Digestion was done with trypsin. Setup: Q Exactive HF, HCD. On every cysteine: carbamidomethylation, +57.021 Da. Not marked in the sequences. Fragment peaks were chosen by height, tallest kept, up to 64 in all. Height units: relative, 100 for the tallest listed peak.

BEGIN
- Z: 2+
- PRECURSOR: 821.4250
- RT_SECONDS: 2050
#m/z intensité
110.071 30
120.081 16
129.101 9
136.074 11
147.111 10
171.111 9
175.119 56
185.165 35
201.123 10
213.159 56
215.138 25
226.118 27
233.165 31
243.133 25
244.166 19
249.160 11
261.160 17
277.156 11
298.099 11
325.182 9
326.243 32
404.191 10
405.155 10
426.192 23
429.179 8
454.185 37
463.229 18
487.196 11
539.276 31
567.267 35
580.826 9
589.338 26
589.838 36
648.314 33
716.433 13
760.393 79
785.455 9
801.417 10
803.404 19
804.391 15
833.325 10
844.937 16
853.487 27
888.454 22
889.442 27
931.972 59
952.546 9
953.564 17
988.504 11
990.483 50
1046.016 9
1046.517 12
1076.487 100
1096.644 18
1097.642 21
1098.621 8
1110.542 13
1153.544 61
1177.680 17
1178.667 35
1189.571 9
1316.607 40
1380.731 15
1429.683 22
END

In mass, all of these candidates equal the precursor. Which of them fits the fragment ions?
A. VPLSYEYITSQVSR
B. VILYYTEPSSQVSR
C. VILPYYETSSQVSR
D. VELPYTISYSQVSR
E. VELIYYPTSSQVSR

The answer is B, VILYYTEPSSQVSR. b and y ions matched in the spectrum: 2 for A, 9 for B, 6 for C, 2 for D and 2 for E.

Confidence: almost certain
Fragment matches:
mz,ion
136.074,imm Y
175.119,y1
185.165,a2
213.159,b2
326.243,b3
760.393,y7
889.442,y8
990.483,y9
1153.544,y10
1316.607,y11
1429.683,y12